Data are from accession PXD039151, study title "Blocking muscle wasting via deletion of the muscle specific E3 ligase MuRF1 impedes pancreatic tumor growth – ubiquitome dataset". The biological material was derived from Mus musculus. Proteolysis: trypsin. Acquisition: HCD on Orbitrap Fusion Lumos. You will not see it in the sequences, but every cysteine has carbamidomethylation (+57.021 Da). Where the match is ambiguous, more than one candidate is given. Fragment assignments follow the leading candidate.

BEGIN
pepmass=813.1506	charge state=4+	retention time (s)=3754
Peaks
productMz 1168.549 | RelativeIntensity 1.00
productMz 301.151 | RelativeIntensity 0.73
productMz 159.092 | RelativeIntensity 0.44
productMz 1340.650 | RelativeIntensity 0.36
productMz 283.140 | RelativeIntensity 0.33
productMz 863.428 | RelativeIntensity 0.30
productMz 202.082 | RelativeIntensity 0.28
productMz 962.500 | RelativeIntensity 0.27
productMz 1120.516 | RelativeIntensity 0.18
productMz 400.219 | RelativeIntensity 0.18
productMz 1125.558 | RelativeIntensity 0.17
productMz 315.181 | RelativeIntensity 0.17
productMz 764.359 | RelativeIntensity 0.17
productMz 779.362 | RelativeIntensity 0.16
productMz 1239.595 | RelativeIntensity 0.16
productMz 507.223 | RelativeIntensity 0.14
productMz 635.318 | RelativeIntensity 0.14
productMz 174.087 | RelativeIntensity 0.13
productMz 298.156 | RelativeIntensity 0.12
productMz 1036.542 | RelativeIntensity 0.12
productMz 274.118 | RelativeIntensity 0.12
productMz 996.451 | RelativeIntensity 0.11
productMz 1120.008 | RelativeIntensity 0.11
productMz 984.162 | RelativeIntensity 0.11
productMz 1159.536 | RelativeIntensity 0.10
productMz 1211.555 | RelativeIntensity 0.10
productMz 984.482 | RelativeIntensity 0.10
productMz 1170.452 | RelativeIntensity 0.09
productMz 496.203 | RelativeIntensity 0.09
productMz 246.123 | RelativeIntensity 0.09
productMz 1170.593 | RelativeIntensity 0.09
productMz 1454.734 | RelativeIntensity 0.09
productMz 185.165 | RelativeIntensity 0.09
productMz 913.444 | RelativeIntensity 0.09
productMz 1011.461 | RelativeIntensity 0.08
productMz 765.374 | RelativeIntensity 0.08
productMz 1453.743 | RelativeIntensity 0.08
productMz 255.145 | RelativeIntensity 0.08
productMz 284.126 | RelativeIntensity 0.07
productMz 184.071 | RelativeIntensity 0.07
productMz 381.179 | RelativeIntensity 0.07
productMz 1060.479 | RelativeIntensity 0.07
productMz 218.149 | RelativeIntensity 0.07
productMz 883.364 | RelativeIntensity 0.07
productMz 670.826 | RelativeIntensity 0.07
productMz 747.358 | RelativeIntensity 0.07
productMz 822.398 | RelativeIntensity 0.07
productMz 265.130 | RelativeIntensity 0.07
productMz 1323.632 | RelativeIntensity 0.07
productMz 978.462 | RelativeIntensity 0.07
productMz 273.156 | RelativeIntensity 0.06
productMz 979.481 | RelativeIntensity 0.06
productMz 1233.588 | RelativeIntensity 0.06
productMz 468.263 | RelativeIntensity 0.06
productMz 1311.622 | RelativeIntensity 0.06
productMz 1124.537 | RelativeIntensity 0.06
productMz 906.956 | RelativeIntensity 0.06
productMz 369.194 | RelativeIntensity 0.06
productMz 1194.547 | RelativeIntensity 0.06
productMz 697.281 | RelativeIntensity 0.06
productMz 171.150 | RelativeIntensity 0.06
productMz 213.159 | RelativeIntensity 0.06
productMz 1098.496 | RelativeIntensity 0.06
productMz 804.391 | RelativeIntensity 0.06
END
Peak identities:
m/z 218.15: y2 +AK
m/z 507.22: y4 +CE
m/z 635.32: y5 +K
m/z 764.36: y6 +E
m/z 863.43: y7 +V
m/z 962.50: y8 +V
m/z 1125.56: y9 +Y
m/z 1239.60: y10 +N
m/z 1340.65: y11 +T
m/z 670.83: y11^2
m/z 1453.74: y12 +I
m/z 978.46: y17^2
m/z 1120.01: y20^2 +PAD
m/z 1168.55: y21^2 +P
m/z 779.36: y21^3
m/z 202.08: b2 +NS
m/z 301.15: b3 +V
m/z 400.22: b4 +V
m/z 1323.63: y11-17
m/z 1159.54: y21-18^2
m/z 184.07: b2-18
m/z 283.14: b3-18
m/z 284.13: b3-17
m/z 174.09: a2
m/z 273.16: a3
m/z 185.17: internal VI-28
m/z 213.16: internal VI
m/z 246.12: internal SW-28
m/z 274.12: internal SW
m/z 315.18: internal WK
m/z 381.18: internal PPAD
m/z 496.20: internal PPADD
m/z 159.09: W immonium
m/z 1120.52: y20^2 iso1
m/z 1454.73: y12 iso1
Best hit: NSVVISWKPPADDGGSWITNYVVEKCEAK, near certain, 99%
Mods: only the fixed ones
Molecular formula: C145H221N37O46S
Calculated mass: 3248.5812 Da
Precursor mass error: -2.4 ppm
Residues the ladder does not order: N1-S2, I5-K8, P10-D12, D13-W17, C26-E27, A28-K29